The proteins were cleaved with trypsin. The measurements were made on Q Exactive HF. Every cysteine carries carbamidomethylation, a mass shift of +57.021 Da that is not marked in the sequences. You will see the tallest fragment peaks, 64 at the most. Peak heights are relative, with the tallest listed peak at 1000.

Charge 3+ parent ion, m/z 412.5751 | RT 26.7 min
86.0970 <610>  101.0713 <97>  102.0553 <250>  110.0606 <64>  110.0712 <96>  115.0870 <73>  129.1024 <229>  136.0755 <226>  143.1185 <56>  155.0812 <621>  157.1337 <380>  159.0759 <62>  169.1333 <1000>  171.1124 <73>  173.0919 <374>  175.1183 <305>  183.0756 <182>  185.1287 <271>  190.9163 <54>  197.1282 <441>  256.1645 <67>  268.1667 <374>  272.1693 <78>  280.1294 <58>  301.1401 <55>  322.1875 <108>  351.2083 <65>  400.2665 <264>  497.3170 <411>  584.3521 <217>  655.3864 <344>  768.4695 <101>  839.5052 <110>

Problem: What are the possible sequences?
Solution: EAPVALASPPRK
Chance of being right: 99%
Other possibilities: none

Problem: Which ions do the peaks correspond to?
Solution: imm L/I (86.0970), a(1)+ (102.0553), y(1)-H2O+ (129.1024), a(2)+ (173.0919), b(2)-H2O+ (183.0756), internal-ALA (256.1645), internal-APV (268.1667), b(3)-H2O+ (280.1294), y(3)+ (400.2665), y(4)+ (497.3170), y(5)+ (584.3521), y(6)+ (655.3864), y(7)+ (768.4695), y(8)+ (839.5052)